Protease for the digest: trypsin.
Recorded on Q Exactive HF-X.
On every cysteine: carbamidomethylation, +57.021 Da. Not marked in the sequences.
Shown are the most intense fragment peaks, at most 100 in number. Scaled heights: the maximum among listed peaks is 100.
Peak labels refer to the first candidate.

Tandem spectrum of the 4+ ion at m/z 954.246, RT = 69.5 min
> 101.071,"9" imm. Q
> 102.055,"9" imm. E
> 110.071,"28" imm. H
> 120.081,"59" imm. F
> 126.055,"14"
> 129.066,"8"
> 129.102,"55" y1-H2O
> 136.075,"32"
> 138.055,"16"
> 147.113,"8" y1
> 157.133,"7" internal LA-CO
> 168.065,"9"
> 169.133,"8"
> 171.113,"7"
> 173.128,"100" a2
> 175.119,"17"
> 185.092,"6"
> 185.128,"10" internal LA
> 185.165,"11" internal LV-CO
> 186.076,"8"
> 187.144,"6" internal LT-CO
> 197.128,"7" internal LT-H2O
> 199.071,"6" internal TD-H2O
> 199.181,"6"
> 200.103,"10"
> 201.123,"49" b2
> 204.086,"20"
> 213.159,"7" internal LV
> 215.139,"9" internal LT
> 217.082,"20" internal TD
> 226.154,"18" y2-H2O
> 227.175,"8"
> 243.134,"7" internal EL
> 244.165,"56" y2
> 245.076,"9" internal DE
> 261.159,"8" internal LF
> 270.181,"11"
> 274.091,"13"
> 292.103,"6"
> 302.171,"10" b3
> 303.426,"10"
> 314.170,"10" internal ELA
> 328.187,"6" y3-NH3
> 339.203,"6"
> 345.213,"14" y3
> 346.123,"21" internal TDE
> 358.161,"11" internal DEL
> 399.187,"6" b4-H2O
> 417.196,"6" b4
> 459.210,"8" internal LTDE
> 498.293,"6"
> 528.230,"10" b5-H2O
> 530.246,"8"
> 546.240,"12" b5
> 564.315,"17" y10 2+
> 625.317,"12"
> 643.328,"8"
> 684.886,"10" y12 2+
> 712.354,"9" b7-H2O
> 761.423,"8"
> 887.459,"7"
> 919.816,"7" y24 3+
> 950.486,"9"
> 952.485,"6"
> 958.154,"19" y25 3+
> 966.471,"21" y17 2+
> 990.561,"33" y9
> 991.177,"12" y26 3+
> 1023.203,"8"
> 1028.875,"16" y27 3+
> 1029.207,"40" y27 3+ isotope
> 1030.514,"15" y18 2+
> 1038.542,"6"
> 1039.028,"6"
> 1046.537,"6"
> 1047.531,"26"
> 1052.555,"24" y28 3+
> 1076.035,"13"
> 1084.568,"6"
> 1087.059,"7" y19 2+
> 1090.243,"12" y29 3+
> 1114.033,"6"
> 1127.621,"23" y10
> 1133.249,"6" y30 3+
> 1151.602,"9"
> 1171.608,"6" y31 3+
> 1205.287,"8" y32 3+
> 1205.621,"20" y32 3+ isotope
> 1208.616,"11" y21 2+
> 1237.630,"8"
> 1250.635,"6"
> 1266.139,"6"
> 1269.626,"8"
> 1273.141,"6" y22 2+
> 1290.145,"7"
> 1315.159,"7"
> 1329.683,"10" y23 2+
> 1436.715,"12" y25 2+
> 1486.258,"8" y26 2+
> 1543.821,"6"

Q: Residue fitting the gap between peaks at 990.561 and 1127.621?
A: The gap equals 137.060 and corresponds to histidine (H), which has a residue mass of 137.059.

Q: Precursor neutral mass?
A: The m/z less the proton mass (1.00728), all multiplied by 4, is 3812.955 Da.

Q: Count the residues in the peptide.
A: The peptide has 34 residues.

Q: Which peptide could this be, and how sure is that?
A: SLTDELALVDVLEDKLKGEMMDLQHGSLFLQTPK
Confidence: confident

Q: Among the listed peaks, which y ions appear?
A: y1, y2, y3, y9, y10, y12, y17, y18, y19, y21, y22, y23, y24, y25, y26, y27, y28, y29, y30, y31 and y32.

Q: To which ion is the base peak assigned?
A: The ion a2 gives the peak at m/z 173.128; it corresponds to the first 2 residues (SL), charge 1+, minus CO.